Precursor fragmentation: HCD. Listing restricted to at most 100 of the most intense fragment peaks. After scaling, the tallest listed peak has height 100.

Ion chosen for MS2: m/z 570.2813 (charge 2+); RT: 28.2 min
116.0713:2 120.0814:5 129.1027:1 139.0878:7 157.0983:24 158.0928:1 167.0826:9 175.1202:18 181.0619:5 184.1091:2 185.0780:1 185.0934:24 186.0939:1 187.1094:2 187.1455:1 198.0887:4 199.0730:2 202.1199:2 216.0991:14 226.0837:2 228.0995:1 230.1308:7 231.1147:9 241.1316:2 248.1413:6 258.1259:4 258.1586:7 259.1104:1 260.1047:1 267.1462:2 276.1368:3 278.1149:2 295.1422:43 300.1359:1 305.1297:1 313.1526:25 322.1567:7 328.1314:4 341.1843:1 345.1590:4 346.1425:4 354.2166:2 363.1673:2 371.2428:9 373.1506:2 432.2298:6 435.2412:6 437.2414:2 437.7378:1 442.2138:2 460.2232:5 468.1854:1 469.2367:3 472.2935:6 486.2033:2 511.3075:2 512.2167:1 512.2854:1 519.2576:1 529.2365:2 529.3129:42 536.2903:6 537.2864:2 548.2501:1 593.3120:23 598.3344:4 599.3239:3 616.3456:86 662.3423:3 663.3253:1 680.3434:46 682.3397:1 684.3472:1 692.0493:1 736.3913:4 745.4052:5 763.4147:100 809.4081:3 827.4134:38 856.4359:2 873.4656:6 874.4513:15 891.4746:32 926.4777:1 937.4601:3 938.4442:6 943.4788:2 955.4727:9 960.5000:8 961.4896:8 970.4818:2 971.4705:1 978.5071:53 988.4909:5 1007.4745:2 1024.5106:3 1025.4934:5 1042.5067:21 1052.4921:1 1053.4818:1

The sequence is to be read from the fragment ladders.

Since the precursor at m/z 570.2813 has charge 2+, its neutral mass is 1138.548 Da.

y ions, from the C-terminus, starting at water plus a proton (19.018):
y1 175.1202: +156.1024 = R
y2 322.1567: +147.0365 = M(+15.99)
y3 435.2412: +113.0845 = L/I
y4 536.2903: +101.0491 = T
y5 593.3120: +57.0217 = G
y6 680.3434: +87.0314 = S
y7 827.4134: +147.0700 = F
y8 955.4727: +128.0593 = Q
y9 1042.5067: +87.0340 = S
From: last y ion; to: whole peptide (MH+); difference: 97.05 = P

Reading from the N-terminal end, the b series starts at a proton (1.007):
b2 185.0934: +184.0861 = a gap consistent with P + S
b3 313.1526: +128.0592 = Q
b4 460.2232: +147.0706 = F

The matched peptide is PSQFSGTLM[+15.9949]R, calculated mass 1138.544 Da. The masses do not tell L from I, so that choice is not read from the ladders.

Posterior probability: 99%
Peak labels: imm. F 120.08, a2 157.10, y1-NH3 158.09, b2-H2O 167.08, y1 175.12, b2 185.09, y2-CH4SO 258.16, b3-H2O 295.14, y2-NH3 305.13, b3 313.15, y2 322.16, int. SQF-H2O 345.16, int. SQF 363.17, y3-CH4SO 371.24, a4 432.23, y3 435.24, b4-H2O 442.21, b4 460.22, y8-H2O++ 469.24, y4-CH4SO 472.29, y5-CH4SO 529.31, y4 536.29, y5 593.31, y6-CH4SO 616.35, y6 680.34, y7-CH4SO 763.41, y7-H2O 809.41, y7 827.41, y8-CH4SO 891.47, y8-H2O 937.46, y8-NH3 938.44, y8 955.47, y9-CH4SO 978.51, y9 1042.51